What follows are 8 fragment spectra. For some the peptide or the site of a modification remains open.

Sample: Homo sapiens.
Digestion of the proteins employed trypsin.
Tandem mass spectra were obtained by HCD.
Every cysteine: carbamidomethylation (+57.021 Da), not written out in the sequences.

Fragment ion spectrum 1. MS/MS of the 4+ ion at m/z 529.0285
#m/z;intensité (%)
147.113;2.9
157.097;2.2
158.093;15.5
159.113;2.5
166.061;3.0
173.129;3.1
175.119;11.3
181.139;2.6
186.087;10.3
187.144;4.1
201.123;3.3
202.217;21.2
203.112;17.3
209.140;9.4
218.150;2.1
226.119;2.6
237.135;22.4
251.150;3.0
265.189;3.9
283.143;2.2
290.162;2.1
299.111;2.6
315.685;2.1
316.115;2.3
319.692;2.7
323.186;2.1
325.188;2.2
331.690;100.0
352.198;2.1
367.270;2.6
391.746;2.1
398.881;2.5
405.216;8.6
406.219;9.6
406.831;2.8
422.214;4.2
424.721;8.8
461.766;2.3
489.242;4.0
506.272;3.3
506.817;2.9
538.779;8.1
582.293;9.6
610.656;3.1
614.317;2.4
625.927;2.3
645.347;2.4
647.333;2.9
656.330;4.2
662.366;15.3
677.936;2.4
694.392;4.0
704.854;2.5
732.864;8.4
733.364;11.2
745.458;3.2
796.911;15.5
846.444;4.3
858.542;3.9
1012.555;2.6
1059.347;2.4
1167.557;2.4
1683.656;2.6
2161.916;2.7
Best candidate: NAVHVKGPFSVEADPSRFR
Confidence: near certain
Assignments: 158.093 -> a2, 175.119 -> y1, 186.087 -> b2, 209.140 -> int. VH-CO, 237.135 -> int. VH, 316.115 -> int. EAD, 325.188 -> b6++, 331.690 -> y5++, 422.214 -> b4, 424.721 -> y7++, 489.242 -> y8++, 538.779 -> y9++, 582.293 -> y10++, 645.347 -> y5-NH3, 662.366 -> y5, 732.864 -> y13++, 733.364 -> y13++ iso1, 796.911 -> y14++, 846.444 -> y15++

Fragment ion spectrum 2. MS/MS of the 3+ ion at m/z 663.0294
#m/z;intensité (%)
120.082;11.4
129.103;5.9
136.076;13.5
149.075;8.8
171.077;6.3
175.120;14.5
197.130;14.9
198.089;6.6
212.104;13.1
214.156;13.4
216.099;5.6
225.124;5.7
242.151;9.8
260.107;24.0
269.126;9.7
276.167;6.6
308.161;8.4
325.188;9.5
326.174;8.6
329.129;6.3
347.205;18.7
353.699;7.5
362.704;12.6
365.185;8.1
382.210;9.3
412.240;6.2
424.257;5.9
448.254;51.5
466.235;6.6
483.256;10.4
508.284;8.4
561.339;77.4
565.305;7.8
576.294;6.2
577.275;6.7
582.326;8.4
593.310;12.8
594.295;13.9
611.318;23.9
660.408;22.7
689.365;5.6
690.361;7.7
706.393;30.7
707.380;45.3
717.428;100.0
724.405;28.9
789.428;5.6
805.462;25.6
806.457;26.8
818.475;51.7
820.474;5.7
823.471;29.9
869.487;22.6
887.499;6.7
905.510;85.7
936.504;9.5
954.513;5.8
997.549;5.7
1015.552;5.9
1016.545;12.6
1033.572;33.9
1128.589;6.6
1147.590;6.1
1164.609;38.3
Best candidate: QLTGPNLVMQSTGVLTATR
Confidence: near certain
Assignments: 175.120 -> y1, 198.089 -> int. QS-H2O, 212.104 -> int. PN, 214.156 -> a2, 216.099 -> int. QS, 225.124 -> b2-NH3, 242.151 -> b2, 260.107 -> int. MQ, 269.126 -> int. GPN, 276.167 -> y2, 325.188 -> b3-H2O, 326.174 -> b3-NH3, 347.205 -> y3, 382.210 -> b4-H2O, 424.257 -> int. PNLV, 448.254 -> y4, 508.284 -> y10-H2O++, 561.339 -> y5, 593.310 -> b6-H2O, 594.295 -> b6-NH3, 611.318 -> b6, 660.408 -> y6, 706.393 -> b7-H2O, 707.380 -> b7-NH3, 717.428 -> y7, 724.405 -> b7, 805.462 -> b8-H2O, 818.475 -> y8, 823.471 -> b8, 887.499 -> y9-H2O, 905.510 -> y9, 936.504 -> b9-H2O, 954.513 -> b9, 1015.552 -> y10-H2O, 1016.545 -> y10-NH3, 1033.572 -> y10, 1147.590 -> y11-NH3, 1164.609 -> y11

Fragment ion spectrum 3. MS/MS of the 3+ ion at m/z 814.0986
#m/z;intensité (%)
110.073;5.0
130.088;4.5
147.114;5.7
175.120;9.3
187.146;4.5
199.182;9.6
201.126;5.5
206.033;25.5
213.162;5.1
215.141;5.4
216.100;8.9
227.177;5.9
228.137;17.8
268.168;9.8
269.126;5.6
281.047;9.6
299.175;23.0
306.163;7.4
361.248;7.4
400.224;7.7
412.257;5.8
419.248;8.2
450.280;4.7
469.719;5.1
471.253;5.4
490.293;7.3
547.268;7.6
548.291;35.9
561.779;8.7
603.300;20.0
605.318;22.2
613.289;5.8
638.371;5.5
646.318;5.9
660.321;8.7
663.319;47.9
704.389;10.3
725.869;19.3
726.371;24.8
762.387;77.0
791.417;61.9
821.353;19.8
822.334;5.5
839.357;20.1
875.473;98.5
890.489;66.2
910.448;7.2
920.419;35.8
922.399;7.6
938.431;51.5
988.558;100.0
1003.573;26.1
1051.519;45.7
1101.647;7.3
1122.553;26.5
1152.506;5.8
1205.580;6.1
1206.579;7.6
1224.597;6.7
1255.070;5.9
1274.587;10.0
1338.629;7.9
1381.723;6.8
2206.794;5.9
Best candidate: QLLHSCTVIATN(deam)ILLVDEIMR
Confidence: toss-up
Other candidates: QLLHSCTVIATNILLVDEIMR picked at isotope +1, long shot; Q(deam)LLHSCTVIATNILLVDEIMR, long shot
Assignments under the best match: 110.073 -> imm. H, 175.120 -> y1, 306.163 -> y2, 419.248 -> y3, 548.291 -> y4, 663.319 -> y5, 762.387 -> y6, 875.473 -> y7, 988.558 -> y8, 1101.647 -> y9

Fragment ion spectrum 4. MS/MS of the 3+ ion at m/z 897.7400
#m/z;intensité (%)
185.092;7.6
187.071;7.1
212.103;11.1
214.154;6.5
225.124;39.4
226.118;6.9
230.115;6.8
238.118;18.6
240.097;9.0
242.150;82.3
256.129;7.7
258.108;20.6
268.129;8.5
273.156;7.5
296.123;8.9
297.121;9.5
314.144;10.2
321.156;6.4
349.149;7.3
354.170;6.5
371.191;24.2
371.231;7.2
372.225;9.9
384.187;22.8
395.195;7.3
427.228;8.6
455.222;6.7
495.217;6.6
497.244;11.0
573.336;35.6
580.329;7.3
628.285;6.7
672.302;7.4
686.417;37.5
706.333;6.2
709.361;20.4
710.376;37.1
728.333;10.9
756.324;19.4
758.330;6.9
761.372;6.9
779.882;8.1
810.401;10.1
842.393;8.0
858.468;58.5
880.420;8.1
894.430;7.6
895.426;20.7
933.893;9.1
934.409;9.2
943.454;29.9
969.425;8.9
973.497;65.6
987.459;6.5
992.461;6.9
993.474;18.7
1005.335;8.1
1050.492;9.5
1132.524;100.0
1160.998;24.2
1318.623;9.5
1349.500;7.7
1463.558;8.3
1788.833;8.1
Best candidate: LQEPSAQANCCDSEKN(deam)GDIGQQIK
Confidence: very likely
Assignments: 214.154 -> a2, 225.124 -> b2-NH3, 238.118 -> int. PSA-H2O, 242.150 -> b2, 256.129 -> int. PSA, 314.144 -> int. QAN, 354.170 -> b3-NH3, 371.191 -> b3, 371.231 -> y3-NH3, 384.187 -> int. PSAQ, 427.228 -> int. IGQQ, 455.222 -> int. PSAQA, 573.336 -> y5, 686.417 -> y6, 858.468 -> y8, 933.893 -> y16++, 969.425 -> y17++, 973.497 -> y9, 1160.998 -> y21++

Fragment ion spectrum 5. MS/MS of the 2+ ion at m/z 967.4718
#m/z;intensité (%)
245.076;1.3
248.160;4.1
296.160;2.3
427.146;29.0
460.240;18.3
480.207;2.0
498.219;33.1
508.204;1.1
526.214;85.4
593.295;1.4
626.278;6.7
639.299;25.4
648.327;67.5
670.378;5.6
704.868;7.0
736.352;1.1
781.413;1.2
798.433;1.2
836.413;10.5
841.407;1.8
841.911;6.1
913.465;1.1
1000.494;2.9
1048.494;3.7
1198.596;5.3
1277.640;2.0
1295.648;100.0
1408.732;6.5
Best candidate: (pyro)-QAEDVLPPTSDQPLPDTK
Confidence: near certain
Assignments: 245.076 -> int. ED, 248.160 -> y2, 296.160 -> int. PPT, 427.146 -> b4, 460.240 -> y4, 498.219 -> a5, 508.204 -> b5-H2O, 526.214 -> b5, 626.278 -> int. PPTSDQ, 639.299 -> b6, 648.327 -> y12++, 670.378 -> y6, 704.868 -> y13++, 736.352 -> b7, 781.413 -> y7-NH3, 798.433 -> y7, 913.465 -> y8, 1000.494 -> y9, 1198.596 -> y11, 1277.640 -> y12-H2O, 1295.648 -> y12, 1408.732 -> y13

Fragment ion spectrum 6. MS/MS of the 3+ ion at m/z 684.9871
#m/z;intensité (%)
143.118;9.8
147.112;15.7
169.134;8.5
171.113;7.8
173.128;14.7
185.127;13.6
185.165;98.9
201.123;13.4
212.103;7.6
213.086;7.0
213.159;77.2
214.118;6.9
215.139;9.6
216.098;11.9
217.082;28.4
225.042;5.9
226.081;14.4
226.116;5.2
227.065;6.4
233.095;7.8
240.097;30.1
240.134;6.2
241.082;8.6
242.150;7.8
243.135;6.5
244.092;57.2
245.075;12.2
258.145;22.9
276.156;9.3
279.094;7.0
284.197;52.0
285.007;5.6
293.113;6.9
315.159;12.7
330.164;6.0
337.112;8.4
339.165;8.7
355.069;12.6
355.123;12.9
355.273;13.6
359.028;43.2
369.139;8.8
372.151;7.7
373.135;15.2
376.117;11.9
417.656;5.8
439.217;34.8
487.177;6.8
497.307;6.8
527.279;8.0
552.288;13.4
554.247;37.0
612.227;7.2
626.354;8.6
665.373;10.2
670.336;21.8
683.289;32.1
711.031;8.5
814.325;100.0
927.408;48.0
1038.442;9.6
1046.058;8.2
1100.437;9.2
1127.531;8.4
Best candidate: VLAVNQ(deam)ENEQLMEDYEK
Confidence: toss-up
Other candidates: VLAVNQEN(deam)EQLMEDYEK, long shot; VLAVN(deam)QENEQLMEDYEK, long shot
Assignments under the best match: 143.118 -> int. AV-CO, 147.112 -> y1, 171.113 -> int. AV, 185.127 -> int. LA, 185.165 -> a2, 213.159 -> b2, 214.118 -> int. VN, 216.098 -> int. NQ(deam)-CO, 217.082 -> int. ED-CO, 227.065 -> int. ED-H2O, 242.150 -> int. QL, 244.092 -> int. NQ(deam), 245.075 -> int. ED, 258.145 -> y2-H2O, 276.156 -> y2, 284.197 -> b3, 293.113 -> int. YE, 355.123 -> int. NQ(deam)E-H2O, 372.151 -> int. NEQ, 373.135 -> int. NQ(deam)E, 376.117 -> int. MED, 439.217 -> y3, 487.177 -> int. NQ(deam)EN, 497.307 -> b5, 554.247 -> y4, 626.354 -> b6, 683.289 -> y5, 814.325 -> y6, 927.408 -> y7, 1038.442 -> y8-NH3

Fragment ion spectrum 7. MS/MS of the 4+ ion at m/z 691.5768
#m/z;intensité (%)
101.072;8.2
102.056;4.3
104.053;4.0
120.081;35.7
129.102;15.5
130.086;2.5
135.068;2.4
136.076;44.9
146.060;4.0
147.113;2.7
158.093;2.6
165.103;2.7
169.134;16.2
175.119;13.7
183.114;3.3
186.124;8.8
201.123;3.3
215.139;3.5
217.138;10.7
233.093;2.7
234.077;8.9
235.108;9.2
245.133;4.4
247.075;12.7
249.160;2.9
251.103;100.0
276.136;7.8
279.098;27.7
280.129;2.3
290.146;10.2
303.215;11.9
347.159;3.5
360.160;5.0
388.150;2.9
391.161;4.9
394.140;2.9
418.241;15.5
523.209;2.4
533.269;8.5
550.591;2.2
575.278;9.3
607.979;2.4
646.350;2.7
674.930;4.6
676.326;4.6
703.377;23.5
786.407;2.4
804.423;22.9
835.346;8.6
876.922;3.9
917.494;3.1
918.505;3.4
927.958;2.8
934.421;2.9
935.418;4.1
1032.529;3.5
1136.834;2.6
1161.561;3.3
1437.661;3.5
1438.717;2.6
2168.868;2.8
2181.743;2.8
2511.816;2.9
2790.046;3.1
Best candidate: N(deam)YIMDFQVGKEFEEDLTGIDDRK
Confidence: near certain
Assignments: 101.072 -> imm. Q, 102.056 -> imm. E, 104.053 -> imm. M, 120.081 -> imm. F, 129.102 -> y1-H2O, 130.086 -> y1-NH3, 136.076 -> imm. Y, 147.113 -> y1, 186.124 -> int. GK, 215.139 -> int. LT, 217.138 -> int. IM-CO, 245.133 -> int. IM, 247.075 -> int. MD, 251.103 -> a2, 276.136 -> int. FQ, 279.098 -> b2, 303.215 -> y2, 360.160 -> int. IMD, 391.161 -> int. DFQ, 394.140 -> int. MDF, 418.241 -> y3, 533.269 -> y4, 646.350 -> y5, 703.377 -> y6, 786.407 -> y7-H2O, 804.423 -> y7, 917.494 -> y8, 918.505 -> y8 iso1, 1032.529 -> y9, 1161.561 -> y10, 1437.661 -> y12

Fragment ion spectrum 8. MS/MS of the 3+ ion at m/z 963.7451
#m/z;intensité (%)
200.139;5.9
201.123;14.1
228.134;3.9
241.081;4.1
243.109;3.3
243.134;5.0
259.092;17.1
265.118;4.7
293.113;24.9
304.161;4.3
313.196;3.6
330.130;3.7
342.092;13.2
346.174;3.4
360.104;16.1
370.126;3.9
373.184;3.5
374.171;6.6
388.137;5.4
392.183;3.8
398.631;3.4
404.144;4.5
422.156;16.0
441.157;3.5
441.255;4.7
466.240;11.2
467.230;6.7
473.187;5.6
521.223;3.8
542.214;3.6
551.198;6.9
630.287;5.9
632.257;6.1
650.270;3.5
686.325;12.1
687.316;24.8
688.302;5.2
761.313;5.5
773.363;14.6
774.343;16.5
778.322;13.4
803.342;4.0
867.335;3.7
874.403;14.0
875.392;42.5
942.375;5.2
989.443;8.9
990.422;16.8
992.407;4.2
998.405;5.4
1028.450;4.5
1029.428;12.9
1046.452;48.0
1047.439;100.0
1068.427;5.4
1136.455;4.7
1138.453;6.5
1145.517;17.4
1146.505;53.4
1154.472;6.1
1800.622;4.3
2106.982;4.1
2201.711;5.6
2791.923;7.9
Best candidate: QVYEEEYGSSLEDDVVGDTSGYYQ(deam)R
Confidence: near certain
Assignments: 200.139 -> a2, 201.123 -> int. SL, 228.134 -> b2, 241.081 -> int. EE-H2O, 243.134 -> int. LE, 259.092 -> int. EE, 265.118 -> int. YE-CO, 293.113 -> int. YE, 304.161 -> y2, 330.130 -> int. DDV, 342.092 -> int. EDD-H2O, 360.104 -> int. EDD, 370.126 -> int. EEE-H2O, 373.184 -> b3-H2O, 374.171 -> b3-NH3, 388.137 -> int. EEE, 392.183 -> int. VYE, 404.144 -> int. YEE-H2O, 422.156 -> int. YEE, 467.230 -> y3, 473.187 -> int. LEDD, 521.223 -> int. VYEE, 551.198 -> int. YEEE, 630.287 -> y4, 632.257 -> b5-NH3, 687.316 -> y5, 761.313 -> b6-NH3, 774.343 -> y6, 778.322 -> b6, 875.392 -> y7, 990.422 -> y8, 998.405 -> b8, 1029.428 -> y9-H2O, 1047.439 -> y9, 1068.427 -> b9-NH3, 1146.505 -> y10, 1154.472 -> b10-H2O